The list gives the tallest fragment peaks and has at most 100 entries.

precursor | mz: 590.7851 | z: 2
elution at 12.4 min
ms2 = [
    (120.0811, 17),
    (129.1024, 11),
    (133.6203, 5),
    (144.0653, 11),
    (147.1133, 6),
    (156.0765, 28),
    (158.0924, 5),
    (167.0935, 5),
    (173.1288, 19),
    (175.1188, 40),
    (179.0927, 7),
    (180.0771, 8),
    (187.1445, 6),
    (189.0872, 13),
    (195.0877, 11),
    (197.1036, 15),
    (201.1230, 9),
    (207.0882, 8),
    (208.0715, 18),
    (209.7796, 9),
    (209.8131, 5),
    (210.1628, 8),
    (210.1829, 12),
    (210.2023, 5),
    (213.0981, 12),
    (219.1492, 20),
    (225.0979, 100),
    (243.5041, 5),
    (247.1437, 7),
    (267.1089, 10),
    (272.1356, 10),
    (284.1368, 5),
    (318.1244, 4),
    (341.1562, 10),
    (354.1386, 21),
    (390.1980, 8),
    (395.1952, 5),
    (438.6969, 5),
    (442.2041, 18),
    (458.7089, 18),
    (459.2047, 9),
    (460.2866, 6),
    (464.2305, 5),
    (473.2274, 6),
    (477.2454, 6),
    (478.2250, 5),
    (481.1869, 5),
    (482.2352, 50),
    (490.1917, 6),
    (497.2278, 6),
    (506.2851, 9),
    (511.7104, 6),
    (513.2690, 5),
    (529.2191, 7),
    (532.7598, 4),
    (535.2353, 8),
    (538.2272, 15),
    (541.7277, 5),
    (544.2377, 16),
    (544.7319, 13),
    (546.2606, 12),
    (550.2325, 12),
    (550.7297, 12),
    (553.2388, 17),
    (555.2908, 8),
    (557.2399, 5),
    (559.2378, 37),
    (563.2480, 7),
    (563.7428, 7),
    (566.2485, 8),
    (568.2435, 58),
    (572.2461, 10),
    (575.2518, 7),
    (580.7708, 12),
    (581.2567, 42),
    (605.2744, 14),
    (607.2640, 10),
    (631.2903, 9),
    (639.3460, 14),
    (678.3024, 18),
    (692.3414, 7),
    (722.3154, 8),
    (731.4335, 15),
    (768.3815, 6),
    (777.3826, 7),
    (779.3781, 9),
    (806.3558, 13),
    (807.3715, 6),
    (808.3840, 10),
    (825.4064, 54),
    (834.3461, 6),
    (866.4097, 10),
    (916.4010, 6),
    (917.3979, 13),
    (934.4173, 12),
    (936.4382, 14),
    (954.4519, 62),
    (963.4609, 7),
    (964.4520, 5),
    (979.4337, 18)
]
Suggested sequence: FVQQAEESSR
Posterior probability: 90%
PTMs: none; Chemical formula: C49H77N15O19; Intensity explained: 14%; Cleavages seen: 6 of 9; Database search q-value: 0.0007; Protein match: Peroxisomal membrane protein PEX13 (PEX13, Q92968); Location: 118-127; Residues the ladder does not order: F1-V2, E7-S9
Matched peaks: 120.0811 (F immonium) | 158.0924 (y1-NH3+) | 175.1188 (y1+) | 219.1492 (a2+) | 247.1437 (b2+) | 458.7089 (y8-H2O++) | 459.2047 (y8-NH3++) | 478.2250 (y4+) | 607.2640 (y5+) | 678.3024 (y6+) | 806.3558 (y7+) | 916.4010 (y8-H2O+) | 917.3979 (y8-NH3+) | 934.4173 (y8+)

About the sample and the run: Organism(s): Homo sapiens. Sample conditions: strain: HBMEC (human brain microvascular endothelial cells). Protease: trypsin. Measured on Q Exactive HF (HCD).